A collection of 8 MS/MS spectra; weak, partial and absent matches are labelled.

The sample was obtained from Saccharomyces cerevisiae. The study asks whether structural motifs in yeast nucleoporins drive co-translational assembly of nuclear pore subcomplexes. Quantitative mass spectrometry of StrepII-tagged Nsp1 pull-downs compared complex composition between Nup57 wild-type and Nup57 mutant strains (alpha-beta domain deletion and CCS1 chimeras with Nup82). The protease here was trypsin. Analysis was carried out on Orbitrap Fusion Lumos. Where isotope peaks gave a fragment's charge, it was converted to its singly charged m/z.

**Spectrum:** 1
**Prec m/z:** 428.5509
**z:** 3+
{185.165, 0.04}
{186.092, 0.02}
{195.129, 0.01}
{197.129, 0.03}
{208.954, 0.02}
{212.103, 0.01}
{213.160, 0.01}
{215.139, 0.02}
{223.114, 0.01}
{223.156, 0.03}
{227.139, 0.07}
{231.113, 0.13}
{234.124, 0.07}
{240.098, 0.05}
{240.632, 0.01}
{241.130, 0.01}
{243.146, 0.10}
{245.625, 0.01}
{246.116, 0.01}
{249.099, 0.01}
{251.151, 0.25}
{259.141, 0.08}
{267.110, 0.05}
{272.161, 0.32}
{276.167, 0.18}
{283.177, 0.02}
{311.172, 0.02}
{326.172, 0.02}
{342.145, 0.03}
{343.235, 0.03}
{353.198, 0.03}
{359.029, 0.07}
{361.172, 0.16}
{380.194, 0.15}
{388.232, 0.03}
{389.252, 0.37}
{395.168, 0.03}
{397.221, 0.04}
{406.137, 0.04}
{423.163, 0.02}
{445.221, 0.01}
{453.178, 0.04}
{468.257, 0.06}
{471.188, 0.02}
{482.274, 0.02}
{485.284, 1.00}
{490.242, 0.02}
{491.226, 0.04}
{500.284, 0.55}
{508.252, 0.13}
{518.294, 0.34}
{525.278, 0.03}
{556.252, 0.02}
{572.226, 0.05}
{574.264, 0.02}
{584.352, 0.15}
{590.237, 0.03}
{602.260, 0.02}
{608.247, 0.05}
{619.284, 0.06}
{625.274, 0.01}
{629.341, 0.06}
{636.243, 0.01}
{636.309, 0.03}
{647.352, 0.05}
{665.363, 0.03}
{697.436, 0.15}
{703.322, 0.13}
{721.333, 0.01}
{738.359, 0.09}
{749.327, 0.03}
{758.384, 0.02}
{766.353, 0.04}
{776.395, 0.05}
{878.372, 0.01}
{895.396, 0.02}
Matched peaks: 195.129 (y(3)++), 197.129 (internal LT-H2O), 212.103 (internal QQ[Ammonia-loss]-CO), 215.139 (internal LT), 223.156 (a(2)), 240.098 (internal QQ[Ammonia-loss]), 245.625 (b(4)-H2O++), 246.116 (b(4)-NH3++), 249.099 (internal HE-H2O), 251.151 (b(2)), 259.141 (y(2)-NH3), 267.110 (internal HE), 276.167 (y(2)), 380.194 (b(3)), 389.252 (y(3)), 395.168 (internal HEQ), 490.242 (b(4)-H2O), 491.226 (b(4)-NH3), 500.284 (y(4)-H2O), 508.252 (b(4)), 518.294 (y(4)), 602.260 (b(5)-NH3), 619.284 (b(5)), 647.352 (y(5)-H2O), 665.363 (y(5)), 738.359 (a(6)), 749.327 (b(6)-NH3), 758.384 (y(6)-H2O), 766.353 (b(6)), 776.395 (y(6)), 878.372 (b(7)-NH3), 895.396 (b(7))
Sequence: IHEQQ[Ammonia-loss]FELTR
Certainty: 75%
Also possible: none of these, 25%
Precursor neutral mass: 1282.631 Da

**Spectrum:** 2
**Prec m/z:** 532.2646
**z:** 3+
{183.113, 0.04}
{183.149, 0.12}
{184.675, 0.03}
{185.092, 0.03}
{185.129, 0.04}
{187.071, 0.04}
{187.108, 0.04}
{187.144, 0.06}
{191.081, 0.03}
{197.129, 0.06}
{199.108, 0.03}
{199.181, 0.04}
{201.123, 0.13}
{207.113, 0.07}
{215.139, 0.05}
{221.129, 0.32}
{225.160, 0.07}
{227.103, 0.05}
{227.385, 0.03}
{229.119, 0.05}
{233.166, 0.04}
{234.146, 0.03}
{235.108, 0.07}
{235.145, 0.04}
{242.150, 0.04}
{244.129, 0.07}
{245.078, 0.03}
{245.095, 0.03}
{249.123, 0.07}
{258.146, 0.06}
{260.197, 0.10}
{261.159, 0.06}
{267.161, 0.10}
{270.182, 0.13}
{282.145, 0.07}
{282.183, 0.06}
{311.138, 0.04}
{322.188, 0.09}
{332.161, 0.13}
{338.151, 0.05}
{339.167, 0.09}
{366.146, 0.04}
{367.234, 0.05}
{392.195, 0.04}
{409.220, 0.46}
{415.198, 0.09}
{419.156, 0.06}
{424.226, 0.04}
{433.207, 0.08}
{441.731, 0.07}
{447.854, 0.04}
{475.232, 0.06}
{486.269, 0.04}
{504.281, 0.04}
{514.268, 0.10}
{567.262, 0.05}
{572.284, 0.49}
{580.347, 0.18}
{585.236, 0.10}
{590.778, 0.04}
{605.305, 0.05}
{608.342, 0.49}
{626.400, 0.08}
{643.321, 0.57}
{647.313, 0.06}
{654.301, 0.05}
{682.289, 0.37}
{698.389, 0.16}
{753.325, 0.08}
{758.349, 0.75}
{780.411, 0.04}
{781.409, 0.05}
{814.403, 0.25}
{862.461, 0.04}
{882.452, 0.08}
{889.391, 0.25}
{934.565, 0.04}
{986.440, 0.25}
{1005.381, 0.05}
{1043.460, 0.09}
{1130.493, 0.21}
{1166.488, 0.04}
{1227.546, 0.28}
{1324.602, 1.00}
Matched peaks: 185.092 (internal PS), 187.071 (internal DA), 197.129 (internal VP), 207.113 (internal AY-CO), 235.108 (internal AY), 270.182 (b(3)), 282.145 (internal PPS), 322.188 (y(2)), 339.167 (internal PPSG), 367.234 (b(4)), 392.195 (y(3)-NH3), 409.220 (y(3)), 475.232 (y(13)+++), 567.262 (internal PPSGPM), 572.284 (y(4)), 580.347 (a(7)), 585.236 (internal PSGPMD), 608.342 (b(7)), 643.321 (y(5)), 758.349 (y(6)), 889.391 (y(7)), 986.440 (y(8)), 1043.460 (y(9)), 1130.493 (y(10)), 1227.546 (y(11)), 1324.602 (y(12))
Sequence: IGVPPSGPMDAYSFR isolated at M+1
Certainty: 99%
Also possible: none close
Calculated mass: 1592.7657 Da
Matched intensity: 59%
Precursor neutral mass: 1593.772 Da (M+1 peak)
Residues the ladder does not order: I1-G2, F14-R15

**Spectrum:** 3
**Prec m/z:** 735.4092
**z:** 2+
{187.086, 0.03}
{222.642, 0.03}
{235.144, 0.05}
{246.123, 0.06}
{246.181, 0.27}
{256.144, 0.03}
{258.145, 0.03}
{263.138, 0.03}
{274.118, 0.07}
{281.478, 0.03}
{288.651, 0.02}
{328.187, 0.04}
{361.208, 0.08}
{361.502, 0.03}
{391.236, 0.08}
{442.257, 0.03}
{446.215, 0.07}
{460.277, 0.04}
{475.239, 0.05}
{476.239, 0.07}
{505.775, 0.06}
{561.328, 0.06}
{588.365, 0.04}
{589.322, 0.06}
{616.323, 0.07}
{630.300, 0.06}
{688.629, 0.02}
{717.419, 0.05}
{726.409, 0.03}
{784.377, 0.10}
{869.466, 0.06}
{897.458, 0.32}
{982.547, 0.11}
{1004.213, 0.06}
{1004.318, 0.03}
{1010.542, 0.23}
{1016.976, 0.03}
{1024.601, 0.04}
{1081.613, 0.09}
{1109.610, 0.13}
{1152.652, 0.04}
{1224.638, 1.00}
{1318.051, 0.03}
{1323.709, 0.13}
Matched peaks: 246.181 (y(2)), 328.187 (internal LVD), 361.208 (y(3)), 446.215 (b(3)), 460.277 (y(4)), 505.775 (b(9)++), 630.300 (b(5)), 726.409 (precursor-H2O++), 784.377 (b(7)), 869.466 (a(8)), 897.458 (b(8)), 982.547 (a(9)), 1010.542 (b(9)), 1024.601 (y(10)), 1081.613 (a(10)), 1109.610 (b(10)), 1224.638 (b(11)), 1323.709 (b(12))
Sequence: [Formyl]-NFRPSPGLLVDVK
Certainty: 65%
Also possible: none of these, 35%
Precursor neutral mass: 1468.804 Da

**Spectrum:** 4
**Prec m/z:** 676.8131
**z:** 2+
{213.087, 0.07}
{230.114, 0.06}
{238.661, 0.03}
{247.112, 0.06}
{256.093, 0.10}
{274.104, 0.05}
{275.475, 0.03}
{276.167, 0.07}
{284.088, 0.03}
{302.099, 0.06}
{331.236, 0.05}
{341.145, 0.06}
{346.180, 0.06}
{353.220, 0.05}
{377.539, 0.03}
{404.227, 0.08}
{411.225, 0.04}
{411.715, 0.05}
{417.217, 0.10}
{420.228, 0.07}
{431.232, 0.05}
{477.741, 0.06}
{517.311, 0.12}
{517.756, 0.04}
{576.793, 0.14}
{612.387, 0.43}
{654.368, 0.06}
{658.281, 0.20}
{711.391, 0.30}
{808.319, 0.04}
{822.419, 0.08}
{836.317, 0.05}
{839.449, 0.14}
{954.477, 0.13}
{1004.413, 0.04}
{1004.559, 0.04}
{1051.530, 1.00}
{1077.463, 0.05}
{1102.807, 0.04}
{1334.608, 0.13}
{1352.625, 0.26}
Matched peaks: 213.087 (internal PD), 230.114 (internal QT), 274.104 (a(3)), 276.167 (y(2)), 284.088 (b(3)-H2O), 302.099 (b(3)), 341.145 (internal PDQ), 404.227 (y(3)), 411.225 (y(7)-H2O++), 411.715 (y(7)-NH3++), 420.228 (y(7)++), 477.741 (y(8)++), 517.311 (y(4)), 517.756 (y(9)-NH3++), 576.793 (y(10)++), 654.368 (y(5)), 711.391 (y(6)), 808.319 (a(8)), 822.419 (y(7)-NH3), 836.317 (b(8)), 839.449 (y(7)), 954.477 (y(8)), 1051.530 (y(9)), 1077.463 (b(10)), 1352.625 (precursor)
Sequence: [Formyl]-GDTPDQGHLQTR
Certainty: 80%
Also possible: none of these, 20%
Precursor neutral mass: 1351.612 Da

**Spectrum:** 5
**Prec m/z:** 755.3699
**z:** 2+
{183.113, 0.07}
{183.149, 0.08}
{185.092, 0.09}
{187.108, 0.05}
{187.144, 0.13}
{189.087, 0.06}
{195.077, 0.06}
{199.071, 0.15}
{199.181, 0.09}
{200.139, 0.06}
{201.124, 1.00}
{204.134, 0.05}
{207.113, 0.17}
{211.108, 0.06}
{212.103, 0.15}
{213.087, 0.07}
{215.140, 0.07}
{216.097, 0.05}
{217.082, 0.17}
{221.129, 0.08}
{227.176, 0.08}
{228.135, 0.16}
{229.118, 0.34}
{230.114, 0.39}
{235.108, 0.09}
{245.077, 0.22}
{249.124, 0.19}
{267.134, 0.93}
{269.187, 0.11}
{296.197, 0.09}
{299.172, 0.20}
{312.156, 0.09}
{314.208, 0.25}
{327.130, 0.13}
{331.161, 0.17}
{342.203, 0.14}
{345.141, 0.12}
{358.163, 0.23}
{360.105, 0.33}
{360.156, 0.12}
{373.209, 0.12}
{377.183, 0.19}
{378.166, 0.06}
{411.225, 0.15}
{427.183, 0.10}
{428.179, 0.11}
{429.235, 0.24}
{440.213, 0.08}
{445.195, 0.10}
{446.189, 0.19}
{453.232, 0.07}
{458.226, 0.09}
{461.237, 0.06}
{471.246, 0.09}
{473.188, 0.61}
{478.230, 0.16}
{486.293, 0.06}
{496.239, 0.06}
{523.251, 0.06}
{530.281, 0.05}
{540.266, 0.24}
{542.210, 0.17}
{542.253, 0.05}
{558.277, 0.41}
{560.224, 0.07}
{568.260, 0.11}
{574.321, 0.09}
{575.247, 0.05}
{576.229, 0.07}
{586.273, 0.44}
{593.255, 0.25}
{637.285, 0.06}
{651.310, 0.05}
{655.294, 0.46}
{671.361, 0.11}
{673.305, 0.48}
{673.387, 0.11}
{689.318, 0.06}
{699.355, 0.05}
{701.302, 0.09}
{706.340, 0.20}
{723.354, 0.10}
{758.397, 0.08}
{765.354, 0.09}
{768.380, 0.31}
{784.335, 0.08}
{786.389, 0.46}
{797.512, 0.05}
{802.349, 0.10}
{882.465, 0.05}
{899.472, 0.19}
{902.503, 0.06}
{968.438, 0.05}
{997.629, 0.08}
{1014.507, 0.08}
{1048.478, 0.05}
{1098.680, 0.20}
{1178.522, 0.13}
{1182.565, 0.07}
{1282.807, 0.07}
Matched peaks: 183.113 (b(2)-H2O), 189.087 (internal DT-CO), 199.071 (internal DT-H2O), 199.181 (internal LI-CO), 201.124 (b(2)), 212.103 (internal TQ-H2O), 217.082 (internal DT), 227.176 (internal LI), 229.118 (internal ID), 230.114 (internal TQ), 245.077 (internal DE), 249.124 (y(2)-H2O), 267.134 (y(2)), 296.197 (b(3)-H2O), 314.208 (b(3)), 327.130 (internal DTQ-H2O), 331.161 (internal TQT), 342.203 (internal LID), 345.141 (internal DTQ), 358.163 (internal IDE), 360.105 (internal DED), 377.183 (y(3)-H2O), 378.166 (y(3)-NH3), 411.225 (b(4)-H2O), 429.235 (b(4)), 446.189 (internal DTQT), 458.226 (internal LDTQ), 471.246 (internal LIDE), 473.188 (internal IDED), 478.230 (y(4)-H2O), 496.239 (y(4)), 530.281 (a(5)), 540.266 (b(5)-H2O), 558.277 (b(5)), 593.255 (y(5)-H2O), 655.294 (b(6)-H2O), 673.305 (b(6)), 706.340 (y(6)-H2O), 758.397 (a(7)), 768.380 (b(7)-H2O), 786.389 (b(7)), 899.472 (b(8)), 1014.507 (b(9)), 1178.522 (y(10)-H2O)
Sequence: SLIDEDLLDTQTF
Certainty: 99%
Also possible: none close
Calculated mass: 1508.7246 Da
Matched intensity: 67%
Precursor neutral mass: 1508.725 Da
Residues the ladder does not order: S1-L2, T10-Q11, T12-F13

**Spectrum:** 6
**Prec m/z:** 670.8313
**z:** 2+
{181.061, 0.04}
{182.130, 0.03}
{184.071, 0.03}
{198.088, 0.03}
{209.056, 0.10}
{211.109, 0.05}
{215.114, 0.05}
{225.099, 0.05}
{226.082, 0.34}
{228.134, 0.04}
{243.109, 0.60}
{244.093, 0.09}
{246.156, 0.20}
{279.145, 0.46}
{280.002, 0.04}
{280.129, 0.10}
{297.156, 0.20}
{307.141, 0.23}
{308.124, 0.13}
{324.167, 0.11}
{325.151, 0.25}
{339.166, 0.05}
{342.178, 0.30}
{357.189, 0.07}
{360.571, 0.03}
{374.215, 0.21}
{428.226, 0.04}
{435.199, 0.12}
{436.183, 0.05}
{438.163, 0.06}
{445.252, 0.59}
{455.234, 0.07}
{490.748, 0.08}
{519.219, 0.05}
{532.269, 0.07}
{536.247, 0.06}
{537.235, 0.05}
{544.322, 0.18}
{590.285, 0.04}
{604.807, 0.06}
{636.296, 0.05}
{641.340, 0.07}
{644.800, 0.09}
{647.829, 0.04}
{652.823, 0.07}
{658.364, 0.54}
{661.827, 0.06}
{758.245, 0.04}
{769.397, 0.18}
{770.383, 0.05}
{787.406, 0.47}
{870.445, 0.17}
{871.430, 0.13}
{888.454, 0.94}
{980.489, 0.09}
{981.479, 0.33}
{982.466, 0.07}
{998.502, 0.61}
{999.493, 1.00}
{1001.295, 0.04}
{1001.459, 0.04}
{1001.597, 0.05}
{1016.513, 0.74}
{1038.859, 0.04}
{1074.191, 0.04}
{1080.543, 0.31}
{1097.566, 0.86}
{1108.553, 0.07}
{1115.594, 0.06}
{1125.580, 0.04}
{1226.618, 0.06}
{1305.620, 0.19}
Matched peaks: 211.109 (internal VQ[Ammonia-loss]), 215.114 (a(2)), 225.099 (b(2)-H2O), 226.082 (b(2)-NH3), 228.134 (internal QV), 243.109 (b(2)), 244.093 (internal EN), 246.156 (y(2)), 324.167 (b(3)-H2O), 325.151 (b(3)-NH3), 339.166 (internal QVQ[Ammonia-loss]), 342.178 (b(3)), 357.189 (y(3)-NH3), 374.215 (y(3)), 428.226 (y(4)-NH3), 435.199 (b(4)-H2O), 436.183 (b(4)-NH3), 445.252 (y(4)), 536.247 (b(5)-H2O), 537.235 (b(5)-NH3), 544.322 (y(5)), 604.807 (y(11)-H2O++), 641.340 (y(6)-NH3), 658.364 (y(6)), 661.827 (precursor-H2O++), 769.397 (y(7)-H2O), 770.383 (y(7)-NH3), 787.406 (y(7)), 870.445 (y(8)-H2O), 871.430 (y(8)-NH3), 888.454 (y(8)), 981.479 (y(9)-H2O), 982.466 (y(9)-NH3), 999.493 (y(9)), 1080.543 (y(10)-H2O), 1226.618 (y(11))
Sequence: NQVQ[Ammonia-loss]TENVAQAR
Certainty: 70%
Also possible: none of these, 30%
Precursor neutral mass: 1339.648 Da

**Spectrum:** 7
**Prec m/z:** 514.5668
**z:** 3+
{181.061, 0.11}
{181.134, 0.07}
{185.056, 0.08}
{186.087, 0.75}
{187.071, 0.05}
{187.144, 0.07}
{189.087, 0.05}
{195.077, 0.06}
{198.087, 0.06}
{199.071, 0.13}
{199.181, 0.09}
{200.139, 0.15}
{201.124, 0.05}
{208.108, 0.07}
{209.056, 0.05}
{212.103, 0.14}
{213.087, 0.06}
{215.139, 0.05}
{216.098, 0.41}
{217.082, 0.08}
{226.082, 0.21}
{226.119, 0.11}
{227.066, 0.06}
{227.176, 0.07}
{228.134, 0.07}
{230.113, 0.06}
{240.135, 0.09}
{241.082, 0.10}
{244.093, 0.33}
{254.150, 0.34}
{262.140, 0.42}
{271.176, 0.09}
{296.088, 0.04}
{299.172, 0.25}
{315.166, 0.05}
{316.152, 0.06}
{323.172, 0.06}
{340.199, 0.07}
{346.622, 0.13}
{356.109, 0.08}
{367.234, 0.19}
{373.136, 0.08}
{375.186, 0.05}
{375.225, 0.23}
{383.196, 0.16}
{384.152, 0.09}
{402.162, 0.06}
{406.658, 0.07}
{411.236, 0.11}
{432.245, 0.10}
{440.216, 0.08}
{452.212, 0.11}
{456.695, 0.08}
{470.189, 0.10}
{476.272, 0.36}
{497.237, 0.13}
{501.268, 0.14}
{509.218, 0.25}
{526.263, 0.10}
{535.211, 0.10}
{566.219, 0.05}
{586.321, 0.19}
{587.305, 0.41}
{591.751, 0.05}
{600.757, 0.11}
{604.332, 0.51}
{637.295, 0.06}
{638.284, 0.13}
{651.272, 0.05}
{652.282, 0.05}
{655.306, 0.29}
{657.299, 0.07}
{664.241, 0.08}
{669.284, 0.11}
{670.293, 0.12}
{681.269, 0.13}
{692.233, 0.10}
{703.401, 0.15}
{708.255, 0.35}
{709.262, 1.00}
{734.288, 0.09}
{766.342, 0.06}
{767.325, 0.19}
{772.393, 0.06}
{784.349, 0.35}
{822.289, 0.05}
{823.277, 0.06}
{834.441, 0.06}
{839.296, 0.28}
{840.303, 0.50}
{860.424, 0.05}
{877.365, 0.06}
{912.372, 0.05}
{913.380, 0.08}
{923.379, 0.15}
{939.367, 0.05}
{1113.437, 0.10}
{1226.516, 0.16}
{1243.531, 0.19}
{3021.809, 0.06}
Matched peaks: 186.087 (b(2)), 262.140 (y(2)), 271.176 (a(3)), 299.172 (b(3)), 375.225 (y(3)), 476.272 (y(4)), 586.321 (y(5)-H2O), 587.305 (y(5)-NH3), 604.332 (y(5)), 670.293 (y(11)-NH3++), 703.401 (y(6)), 708.255 (b(6)), 834.441 (y(7)), 839.296 (b(7)), 1243.531 (y(10))
Sequence: ANILENMVQTLDK with an iron(III) ion in place of three protons (+52.911 Da) (unlocalised)
Certainty: 90%
Also possible: none close
Precursor neutral mass: 1540.679 Da

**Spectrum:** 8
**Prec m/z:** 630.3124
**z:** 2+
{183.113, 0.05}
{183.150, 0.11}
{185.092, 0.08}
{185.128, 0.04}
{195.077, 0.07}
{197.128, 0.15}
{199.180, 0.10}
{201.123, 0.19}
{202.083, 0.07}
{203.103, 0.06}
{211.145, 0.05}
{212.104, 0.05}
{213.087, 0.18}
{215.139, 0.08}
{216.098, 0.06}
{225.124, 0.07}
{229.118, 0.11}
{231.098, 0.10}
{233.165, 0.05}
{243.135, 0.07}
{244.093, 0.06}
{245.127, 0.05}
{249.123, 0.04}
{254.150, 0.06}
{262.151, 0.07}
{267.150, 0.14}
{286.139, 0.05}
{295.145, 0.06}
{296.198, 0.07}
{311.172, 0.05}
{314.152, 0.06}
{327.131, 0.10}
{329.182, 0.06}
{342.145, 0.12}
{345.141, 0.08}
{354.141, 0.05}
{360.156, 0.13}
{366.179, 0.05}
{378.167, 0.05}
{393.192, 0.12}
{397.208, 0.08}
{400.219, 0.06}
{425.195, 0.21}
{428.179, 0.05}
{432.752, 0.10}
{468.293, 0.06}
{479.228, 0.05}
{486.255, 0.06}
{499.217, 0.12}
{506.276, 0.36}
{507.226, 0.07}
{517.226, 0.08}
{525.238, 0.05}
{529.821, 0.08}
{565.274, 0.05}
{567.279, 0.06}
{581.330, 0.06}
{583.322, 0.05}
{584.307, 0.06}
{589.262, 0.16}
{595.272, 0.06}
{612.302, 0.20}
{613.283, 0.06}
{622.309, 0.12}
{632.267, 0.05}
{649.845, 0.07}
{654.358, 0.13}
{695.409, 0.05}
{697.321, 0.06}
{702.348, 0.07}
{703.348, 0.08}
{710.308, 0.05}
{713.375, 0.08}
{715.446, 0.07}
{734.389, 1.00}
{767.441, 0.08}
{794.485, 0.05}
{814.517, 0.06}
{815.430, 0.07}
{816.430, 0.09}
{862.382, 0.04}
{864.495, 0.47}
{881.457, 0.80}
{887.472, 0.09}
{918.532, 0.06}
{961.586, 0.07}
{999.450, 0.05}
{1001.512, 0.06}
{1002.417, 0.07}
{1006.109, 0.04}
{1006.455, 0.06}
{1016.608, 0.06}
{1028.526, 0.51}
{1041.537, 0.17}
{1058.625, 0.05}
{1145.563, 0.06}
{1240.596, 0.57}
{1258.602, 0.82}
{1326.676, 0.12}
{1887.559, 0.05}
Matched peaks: 203.103 (a(2)), 213.087 (b(2)-H2O), 231.098 (b(2)), 245.127 (y(2)-NH3), 262.151 (y(2)), 360.156 (b(3)-H2O), 378.167 (b(3)), 393.192 (y(3)), 506.276 (y(4)), 507.226 (b(4)-H2O), 525.238 (b(4)), 734.389 (y(6)), 881.457 (y(7)), 1028.526 (y(8))
Sequence: ETFFLDLMSR isolated at M+1
Certainty: 99%
Also possible: none close
Calculated mass: 1257.6064 Da
Matched intensity: 30%
Precursor neutral mass: 1258.610 Da (M+1 peak)
Residues the ladder does not order: E1-T2, L5-D6, S9-R10